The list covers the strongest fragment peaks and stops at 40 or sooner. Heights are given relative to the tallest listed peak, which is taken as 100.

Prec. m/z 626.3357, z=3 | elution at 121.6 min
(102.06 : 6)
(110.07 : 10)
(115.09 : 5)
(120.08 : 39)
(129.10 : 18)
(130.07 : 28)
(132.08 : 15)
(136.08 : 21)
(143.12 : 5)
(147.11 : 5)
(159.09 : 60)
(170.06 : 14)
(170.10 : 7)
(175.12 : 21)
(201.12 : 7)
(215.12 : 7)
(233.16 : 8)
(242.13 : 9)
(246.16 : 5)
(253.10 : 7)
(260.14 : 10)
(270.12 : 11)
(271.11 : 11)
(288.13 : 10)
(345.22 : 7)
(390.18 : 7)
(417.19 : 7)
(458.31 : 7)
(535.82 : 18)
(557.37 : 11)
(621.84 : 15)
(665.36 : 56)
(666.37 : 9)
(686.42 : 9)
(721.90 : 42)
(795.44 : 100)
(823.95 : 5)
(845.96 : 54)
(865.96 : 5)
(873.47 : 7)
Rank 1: WTFLSGDREVEVLVAR
How sure: 99%
Mass error: +0.5 ppm | Matched intensity: 71% | Bond coverage: 12 of 15 | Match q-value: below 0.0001 | Precursor neutral mass: 1875.985 Da
Annotation:
(102.06 : 6) E immonium
(110.07 : 10) n/a
(115.09 : 5) n/a
(120.08 : 39) F immonium
(129.10 : 18) n/a
(130.07 : 28) n/a
(132.08 : 15) n/a
(136.08 : 21) n/a
(143.12 : 5) n/a
(147.11 : 5) n/a
(159.09 : 60) W immonium
(170.06 : 14) n/a
(170.10 : 7) n/a
(175.12 : 21) y1
(201.12 : 7) int. LS
(215.12 : 7) n/a
(233.16 : 8) n/a
(242.13 : 9) n/a
(246.16 : 5) y2
(253.10 : 7) n/a
(260.14 : 10) a2
(270.12 : 11) b2-H2O
(271.11 : 11) n/a
(288.13 : 10) b2
(345.22 : 7) y3
(390.18 : 7) n/a
(417.19 : 7) b3-H2O
(458.31 : 7) y4
(535.82 : 18) y9++
(557.37 : 11) y5
(621.84 : 15) y11++
(665.36 : 56) y12++
(666.37 : 9) n/a
(686.42 : 9) y6
(721.90 : 42) y13++
(795.44 : 100) y14++
(823.95 : 5) n/a
(845.96 : 54) y15++
(865.96 : 5) n/a
(873.47 : 7) n/a

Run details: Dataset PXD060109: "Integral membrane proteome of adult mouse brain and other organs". organism=Mus musculus. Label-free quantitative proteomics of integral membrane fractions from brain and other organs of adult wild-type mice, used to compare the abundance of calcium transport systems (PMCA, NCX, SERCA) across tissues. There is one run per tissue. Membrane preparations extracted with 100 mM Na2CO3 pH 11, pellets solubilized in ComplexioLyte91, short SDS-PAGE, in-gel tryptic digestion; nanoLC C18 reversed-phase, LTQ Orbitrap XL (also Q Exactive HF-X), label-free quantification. Experimental condition: genotype: wild type; material: forebrain; extract: integral membrane fraction (carbonate-extracted); time: adult. Peptides were generated by digestion with trypsin.